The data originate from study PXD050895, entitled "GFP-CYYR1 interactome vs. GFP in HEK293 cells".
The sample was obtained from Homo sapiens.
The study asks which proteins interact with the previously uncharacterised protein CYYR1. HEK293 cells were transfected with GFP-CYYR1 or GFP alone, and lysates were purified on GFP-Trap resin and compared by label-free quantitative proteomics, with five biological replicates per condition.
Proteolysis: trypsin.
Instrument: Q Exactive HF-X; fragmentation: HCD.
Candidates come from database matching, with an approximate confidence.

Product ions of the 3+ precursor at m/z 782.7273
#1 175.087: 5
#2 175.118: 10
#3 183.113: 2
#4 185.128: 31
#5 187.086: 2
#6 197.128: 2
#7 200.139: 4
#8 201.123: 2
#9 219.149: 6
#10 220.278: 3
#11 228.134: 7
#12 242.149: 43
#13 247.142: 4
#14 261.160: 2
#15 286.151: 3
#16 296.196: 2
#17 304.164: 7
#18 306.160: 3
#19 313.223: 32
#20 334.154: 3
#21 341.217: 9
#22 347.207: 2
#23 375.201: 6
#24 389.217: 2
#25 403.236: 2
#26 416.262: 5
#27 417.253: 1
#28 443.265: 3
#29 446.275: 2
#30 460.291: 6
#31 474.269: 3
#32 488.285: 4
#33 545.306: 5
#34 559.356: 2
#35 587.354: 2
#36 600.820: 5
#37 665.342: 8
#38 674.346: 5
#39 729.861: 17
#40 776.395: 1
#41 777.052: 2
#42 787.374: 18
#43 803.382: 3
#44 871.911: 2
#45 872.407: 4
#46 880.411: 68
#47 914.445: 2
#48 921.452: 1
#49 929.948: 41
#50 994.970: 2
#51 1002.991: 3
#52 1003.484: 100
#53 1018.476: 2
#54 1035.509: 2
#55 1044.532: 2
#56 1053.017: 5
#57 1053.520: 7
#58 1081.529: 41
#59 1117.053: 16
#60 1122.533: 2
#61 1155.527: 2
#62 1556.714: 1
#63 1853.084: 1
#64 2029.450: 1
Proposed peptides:
1) LAGVFVWDEERIQEEELQR - 99%
Molecular formula: C104H160N28O34 | Precursor error: -2.2 ppm | Share of listed intensity explained: 90% | Bond coverage: 16 of 18 | Protein: StAR-related lipid transfer protein 7, mitochondrial (STARD7, Q9NQZ5) | Residues: 79-97 | Observed mass: 2345.160 Da | Order taken from the database: I12-Q13, L17-Q18
Peak annotations: 175.118 y1 | 416.262 y3 | 545.306 y4 | 674.346 y5 | 803.382 y6 | 1044.532 y8 | 600.820 y9(2+) | 665.342 y10(2+) | 729.861 y11(2+) | 787.374 y12(2+) | 880.411 y13(2+) | 929.948 y14(2+) | 1003.484 y15(2+) | 1053.017 y16(2+) | 1081.529 y17(2+) | 1117.053 y18(2+) | 185.128 b2 | 242.149 b3 | 341.217 b4 | 488.285 b5 | 587.354 b6 | 286.151 y2-NH3 | 1556.714 y12-NH3 | 871.911 y13-NH3(2+) | 994.970 y15-NH3(2+) | 313.223 a4 | 460.291 a5 | 559.356 a6 | 777.052 prec-NH3(3+) | 219.149 int. VF-CO | 228.134 int. AGV | 247.142 int. VF | 304.164 int. GVF | 375.201 int. AGVF | 403.236 int. GVFV | 872.407 y13-NH3(2+) iso1 | 1053.520 y16(2+) iso1